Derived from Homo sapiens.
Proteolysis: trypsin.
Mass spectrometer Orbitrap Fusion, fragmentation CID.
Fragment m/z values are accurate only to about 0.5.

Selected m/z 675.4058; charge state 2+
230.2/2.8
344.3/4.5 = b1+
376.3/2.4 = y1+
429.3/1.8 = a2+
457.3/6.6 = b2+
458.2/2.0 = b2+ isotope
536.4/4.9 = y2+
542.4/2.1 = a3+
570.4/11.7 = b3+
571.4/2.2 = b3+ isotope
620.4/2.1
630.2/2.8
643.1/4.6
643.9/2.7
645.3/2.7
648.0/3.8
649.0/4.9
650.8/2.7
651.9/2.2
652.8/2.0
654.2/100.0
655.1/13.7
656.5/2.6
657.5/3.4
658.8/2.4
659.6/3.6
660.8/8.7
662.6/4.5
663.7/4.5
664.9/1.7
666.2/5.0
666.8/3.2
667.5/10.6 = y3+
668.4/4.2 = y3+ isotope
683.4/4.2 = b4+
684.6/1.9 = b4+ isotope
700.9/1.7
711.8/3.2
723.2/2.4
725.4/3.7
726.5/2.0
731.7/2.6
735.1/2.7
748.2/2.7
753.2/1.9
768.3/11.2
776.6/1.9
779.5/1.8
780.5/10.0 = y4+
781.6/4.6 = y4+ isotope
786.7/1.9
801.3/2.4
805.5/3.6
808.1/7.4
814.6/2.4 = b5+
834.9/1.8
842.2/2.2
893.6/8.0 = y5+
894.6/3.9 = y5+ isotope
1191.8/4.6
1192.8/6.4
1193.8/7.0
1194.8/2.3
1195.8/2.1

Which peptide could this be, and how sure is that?
(tmt)-NLLIMC(cam)K(tmt)
Est. probability: 0.99

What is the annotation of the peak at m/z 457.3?
m/z 457.3 = b2+; the first 2 residues (NL), charge 1+.

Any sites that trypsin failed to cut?
There are none.

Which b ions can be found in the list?
b1, b2, b3, b4 and b5.